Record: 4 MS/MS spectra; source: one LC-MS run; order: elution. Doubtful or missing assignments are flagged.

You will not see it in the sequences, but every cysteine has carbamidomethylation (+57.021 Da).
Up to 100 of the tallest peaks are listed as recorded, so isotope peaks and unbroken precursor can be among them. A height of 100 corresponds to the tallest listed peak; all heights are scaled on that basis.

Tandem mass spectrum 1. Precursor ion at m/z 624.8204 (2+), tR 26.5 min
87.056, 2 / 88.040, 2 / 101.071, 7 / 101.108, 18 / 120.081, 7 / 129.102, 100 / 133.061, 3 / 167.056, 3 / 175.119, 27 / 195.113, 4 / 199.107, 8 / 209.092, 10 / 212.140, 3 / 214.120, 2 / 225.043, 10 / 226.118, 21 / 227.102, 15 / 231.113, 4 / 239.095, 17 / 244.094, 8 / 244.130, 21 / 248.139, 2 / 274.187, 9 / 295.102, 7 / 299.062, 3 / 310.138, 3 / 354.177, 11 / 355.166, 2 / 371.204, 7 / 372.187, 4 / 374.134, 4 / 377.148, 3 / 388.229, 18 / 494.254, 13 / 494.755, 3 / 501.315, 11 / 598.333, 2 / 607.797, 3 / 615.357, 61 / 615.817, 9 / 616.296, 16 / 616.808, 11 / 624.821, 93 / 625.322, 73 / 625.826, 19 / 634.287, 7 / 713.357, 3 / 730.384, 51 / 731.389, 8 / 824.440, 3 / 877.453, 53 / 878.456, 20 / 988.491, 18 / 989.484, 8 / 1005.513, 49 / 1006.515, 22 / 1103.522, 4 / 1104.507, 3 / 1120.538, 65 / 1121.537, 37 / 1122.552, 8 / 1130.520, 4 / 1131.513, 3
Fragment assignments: 175.119 (y1 +R) | 274.187 (y2 +V) | 388.229 (y3 +N) | 501.315 (y4 +I) | 615.357 (y5 +N) | 730.384 (y6 +D) | 877.453 (y7 +F) | 1005.513 (y8 +Q) | 1120.538 (y9 +D) | 244.130 (b2 +KD) | 372.187 (b3 +Q) | 634.287 (b5 +FD) | 371.204 (y3-NH3) | 598.333 (y5-NH3) | 713.357 (y6-NH3) | 988.491 (y8-NH3) | 494.254 (y8-H2O++) | 1103.522 (y9-NH3) | 226.118 (b2-H2O) | 227.102 (b2-NH3) | 354.177 (b3-H2O) | 101.108 (a1) | 615.817 (parent-H2O++) | 624.821 (parent++) | 214.120 (internal NV) | 244.094 (internal DQ) | 377.148 (internal FDN) | 87.056 (Imm-N) | 88.040 (Imm-D) | 101.071 (Imm-Q) | 120.081 (Imm-F) | 494.755 (y8-H2O++ isotope) | 625.322 (parent++ isotope) | 625.826 (parent++ 2nd isotope) | 731.389 (y6 isotope) | 878.456 (y7 isotope) | 1006.515 (y8 isotope) | 1121.537 (y9 isotope)
Peptide matches:
1) KDQFDNINVR (0.99)
Elemental formula: C53H85N17O18 | Matched intensity: 77% | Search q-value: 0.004 | Measured neutral mass: 1247.626 Da

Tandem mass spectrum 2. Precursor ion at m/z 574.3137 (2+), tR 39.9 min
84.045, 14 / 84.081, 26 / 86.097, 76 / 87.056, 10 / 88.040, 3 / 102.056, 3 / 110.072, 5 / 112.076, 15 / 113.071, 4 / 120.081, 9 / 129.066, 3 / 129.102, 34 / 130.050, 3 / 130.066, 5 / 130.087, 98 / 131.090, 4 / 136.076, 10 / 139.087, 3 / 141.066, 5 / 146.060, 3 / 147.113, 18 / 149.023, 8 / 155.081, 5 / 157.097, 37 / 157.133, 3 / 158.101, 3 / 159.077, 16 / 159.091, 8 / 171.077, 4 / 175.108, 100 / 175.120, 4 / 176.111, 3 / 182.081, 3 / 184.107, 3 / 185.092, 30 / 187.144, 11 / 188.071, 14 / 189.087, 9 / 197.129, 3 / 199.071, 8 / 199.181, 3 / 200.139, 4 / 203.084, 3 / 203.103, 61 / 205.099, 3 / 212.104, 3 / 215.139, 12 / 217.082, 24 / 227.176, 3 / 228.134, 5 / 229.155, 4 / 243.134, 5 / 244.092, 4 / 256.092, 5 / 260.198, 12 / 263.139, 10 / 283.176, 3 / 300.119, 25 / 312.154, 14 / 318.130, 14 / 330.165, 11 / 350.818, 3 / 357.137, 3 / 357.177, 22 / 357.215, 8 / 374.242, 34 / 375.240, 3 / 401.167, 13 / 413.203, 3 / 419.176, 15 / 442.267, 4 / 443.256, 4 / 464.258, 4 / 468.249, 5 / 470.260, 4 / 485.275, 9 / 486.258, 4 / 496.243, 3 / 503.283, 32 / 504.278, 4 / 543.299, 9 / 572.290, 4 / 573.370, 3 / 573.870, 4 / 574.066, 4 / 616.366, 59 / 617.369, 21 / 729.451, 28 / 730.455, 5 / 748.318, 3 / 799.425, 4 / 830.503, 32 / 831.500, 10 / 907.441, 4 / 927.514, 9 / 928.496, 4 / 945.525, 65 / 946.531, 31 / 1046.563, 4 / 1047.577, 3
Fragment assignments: 147.113 (y1 +K) | 260.198 (y2 +L) | 374.242 (y3 +N) | 503.283 (y4 +E) | 616.366 (y5 +L) | 729.451 (y6 +I) | 830.503 (y7 +T) | 945.525 (y8 +D) | 203.103 (b2 +TT) | 318.130 (b3 +D) | 419.176 (b4 +T) | 129.102 (y1-H2O) | 130.087 (y1-NH3) | 357.215 (y3-NH3) | 485.275 (y4-H2O) | 486.258 (y4-NH3) | 927.514 (y8-H2O) | 928.496 (y8-NH3) | 464.258 (y8-H2O++) | 185.092 (b2-H2O) | 300.119 (b3-H2O) | 401.167 (b4-H2O) | 175.108 (a2) | 187.144 (internal TI-CO) | 189.087 (internal TD-CO) | 197.129 (internal TI-H2O) | 199.071 (internal TD-H2O) | 199.181 (internal IL-CO) | 200.139 (internal NL-CO) | 215.139 (internal TI) | 217.082 (internal TD) | 227.176 (internal IL) | 228.134 (internal NL) | 243.134 (internal LE) | 244.092 (internal EN) | 312.154 (internal DTI-H2O) | 330.165 (internal DTI) | 357.177 (internal LEN) | 470.260 (internal ILEN) | 84.045 (Imm-E-H2O) | 84.081 (Imm-K-NH3) | 86.097 (Imm-L/I) | 87.056 (Imm-N) | 88.040 (Imm-D) | 102.056 (Imm-E) | 131.090 (y1-NH3 isotope) | 176.111 (a2 isotope) | 617.369 (y5 isotope) | 730.455 (y6 isotope) | 831.500 (y7 isotope) | 946.531 (y8 isotope)
Peptide matches:
1) TTDTILENLK (0.99)
Elemental formula: C49H86N12O19 | Matched intensity: 79% | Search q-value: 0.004 | Measured neutral mass: 1146.613 Da

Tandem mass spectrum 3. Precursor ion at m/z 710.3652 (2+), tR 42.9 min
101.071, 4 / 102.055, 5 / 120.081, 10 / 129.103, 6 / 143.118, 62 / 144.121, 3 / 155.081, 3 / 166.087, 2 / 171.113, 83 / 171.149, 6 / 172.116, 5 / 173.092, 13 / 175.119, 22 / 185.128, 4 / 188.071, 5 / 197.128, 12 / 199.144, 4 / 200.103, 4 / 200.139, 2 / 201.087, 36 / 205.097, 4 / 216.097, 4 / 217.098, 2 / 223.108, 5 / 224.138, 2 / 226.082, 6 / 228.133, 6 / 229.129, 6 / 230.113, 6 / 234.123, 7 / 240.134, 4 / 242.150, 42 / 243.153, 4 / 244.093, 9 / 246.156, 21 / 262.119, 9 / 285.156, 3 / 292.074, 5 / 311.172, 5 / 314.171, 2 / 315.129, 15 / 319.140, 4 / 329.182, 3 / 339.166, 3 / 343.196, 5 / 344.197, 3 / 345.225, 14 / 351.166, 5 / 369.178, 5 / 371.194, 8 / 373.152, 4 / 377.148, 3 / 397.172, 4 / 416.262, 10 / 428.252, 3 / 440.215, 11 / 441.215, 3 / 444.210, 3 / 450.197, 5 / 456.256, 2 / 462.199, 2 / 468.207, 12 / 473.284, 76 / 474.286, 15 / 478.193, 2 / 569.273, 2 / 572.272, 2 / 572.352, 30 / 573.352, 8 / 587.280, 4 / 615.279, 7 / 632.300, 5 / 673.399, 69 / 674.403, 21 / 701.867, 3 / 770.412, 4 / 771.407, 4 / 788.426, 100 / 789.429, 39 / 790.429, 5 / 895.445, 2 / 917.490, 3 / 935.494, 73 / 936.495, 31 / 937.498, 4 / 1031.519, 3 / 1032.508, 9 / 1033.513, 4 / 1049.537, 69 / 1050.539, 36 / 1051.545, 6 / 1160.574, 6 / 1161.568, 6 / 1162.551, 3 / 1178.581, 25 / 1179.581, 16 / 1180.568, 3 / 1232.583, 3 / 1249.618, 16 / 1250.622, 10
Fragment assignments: 175.119 (y1 +R) | 246.156 (y2 +A) | 345.225 (y3 +V) | 416.262 (y4 +A) | 473.284 (y5 +G) | 572.352 (y6 +V) | 673.399 (y7 +T) | 788.426 (y8 +D) | 935.494 (y9 +F) | 1049.537 (y10 +N) | 1178.581 (y11 +E) | 1249.618 (y12 +A) | 171.113 (b2 +GL) | 242.150 (b3 +A) | 371.194 (b4 +E) | 632.300 (b6 +NF) | 229.129 (y2-NH3) | 456.256 (y5-NH3) | 770.412 (y8-H2O) | 771.407 (y8-NH3) | 917.490 (y9-H2O) | 1031.519 (y10-H2O) | 1032.508 (y10-NH3) | 1160.574 (y11-H2O) | 1232.583 (y12-NH3) | 224.138 (b3-H2O) | 468.207 (b5-NH3) | 615.279 (b6-NH3) | 143.118 (a2) | 343.196 (a4) | 173.092 (internal AE-CO) | 185.128 (internal LA) | 201.087 (internal AE) | 216.097 (internal EN-CO) | 226.082 (internal EN-H2O) | 228.133 (internal VGA) | 234.123 (internal NF-CO) | 244.093 (internal EN) | 262.119 (internal NF) | 314.171 (internal LAE) | 315.129 (internal AEN) | 329.182 (internal TVGA) | 377.148 (internal NFD) | 462.199 (internal AENF) | 478.193 (internal NFDT) | 102.055 (Imm-E) | 120.081 (Imm-F) | 144.121 (a2 isotope) | 172.116 (b2 isotope) | 243.153 (b3 isotope) | 474.286 (y5 isotope) | 573.352 (y6 isotope) | 674.403 (y7 isotope) | 789.429 (y8 isotope) | 790.429 (y8 2nd isotope) | 936.495 (y9 isotope) | 937.498 (y9 2nd isotope) | 1033.513 (y10-NH3 isotope) | 1050.539 (y10 isotope) | 1051.545 (y10 2nd isotope) | 1161.568 (y11-H2O isotope) | 1179.581 (y11 isotope) | 1250.622 (y12 isotope)
Peptide matches:
1) GLAENFDTVGAVAR (0.99)
Elemental formula: C61H98N18O21 | Matched intensity: 88% | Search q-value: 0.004 | Measured neutral mass: 1418.716 Da

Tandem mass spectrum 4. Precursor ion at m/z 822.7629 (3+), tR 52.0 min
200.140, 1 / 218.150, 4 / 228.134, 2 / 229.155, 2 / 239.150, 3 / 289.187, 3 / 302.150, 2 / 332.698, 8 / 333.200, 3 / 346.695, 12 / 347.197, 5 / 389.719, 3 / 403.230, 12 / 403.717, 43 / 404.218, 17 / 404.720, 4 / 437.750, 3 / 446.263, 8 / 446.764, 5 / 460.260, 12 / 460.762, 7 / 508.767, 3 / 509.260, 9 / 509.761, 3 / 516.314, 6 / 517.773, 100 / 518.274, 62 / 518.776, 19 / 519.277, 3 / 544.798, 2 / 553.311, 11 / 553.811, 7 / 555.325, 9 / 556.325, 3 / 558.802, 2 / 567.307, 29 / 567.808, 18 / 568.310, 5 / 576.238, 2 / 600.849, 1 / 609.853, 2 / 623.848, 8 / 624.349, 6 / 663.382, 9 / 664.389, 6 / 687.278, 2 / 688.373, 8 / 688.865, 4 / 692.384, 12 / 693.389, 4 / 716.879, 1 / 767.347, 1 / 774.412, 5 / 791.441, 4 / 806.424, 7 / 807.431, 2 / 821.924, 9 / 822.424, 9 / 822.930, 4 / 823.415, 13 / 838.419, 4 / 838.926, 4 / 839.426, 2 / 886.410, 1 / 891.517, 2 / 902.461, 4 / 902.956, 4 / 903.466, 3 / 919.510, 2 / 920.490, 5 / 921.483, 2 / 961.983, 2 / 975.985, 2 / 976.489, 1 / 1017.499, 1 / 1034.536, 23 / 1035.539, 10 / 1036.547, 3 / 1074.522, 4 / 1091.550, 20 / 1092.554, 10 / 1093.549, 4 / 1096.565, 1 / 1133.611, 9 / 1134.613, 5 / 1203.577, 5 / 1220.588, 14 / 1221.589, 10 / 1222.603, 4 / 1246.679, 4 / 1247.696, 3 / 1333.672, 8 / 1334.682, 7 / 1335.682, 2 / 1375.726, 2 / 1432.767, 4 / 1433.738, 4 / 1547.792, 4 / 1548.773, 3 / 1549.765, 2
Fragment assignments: 229.155 (y2 +PL) | 1133.611 (y9) | 567.307 (y9++) | 1246.679 (y10 +I) | 623.848 (y10++) | 1375.726 (y11 +E) | 688.373 (y11++) | 1432.767 (y12 +G) | 716.879 (y12++) | 1034.536 (b9) | 517.773 (b9++) | 1091.550 (b10 +G) | 1220.588 (b11 +E) | 1333.672 (b12 +I) | 558.802 (y9-NH3++) | 1017.499 (b9-NH3) | 508.767 (b9-H2O++) | 509.260 (b9-NH3++) | 1074.522 (b10-NH3) | 1203.577 (b11-NH3) | 509.761 (b9-NH3++ isotope) | 518.274 (b9++ isotope) | 518.776 (b9++ 2nd isotope) | 519.277 (b9++ 3rd isotope) | 567.808 (y9++ isotope) | 568.310 (y9++ 2nd isotope) | 624.349 (y10++ isotope) | 1035.539 (b9 isotope) | 1036.547 (b9 2nd isotope) | 1092.554 (b10 isotope) | 1093.549 (b10 2nd isotope) | 1134.613 (y9 isotope) | 1221.589 (b11 isotope) | 1334.682 (b12 isotope) | 1335.682 (b12 2nd isotope)
Peptide matches:
1) KN(+0.98)GMRPVHP(+15.99)GEILKEEYLEPL (0.30)
2) KN(+0.98)GM(+15.99)RPVHPGEILKEEYLEPL (0.15)
3) another sequence or form (0.55)
Positional isomers that this scan does not fully resolve.
Measured neutral mass: 2465.267 Da

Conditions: The proteins were cleaved with chymotrypsin. The data come from Q Exactive.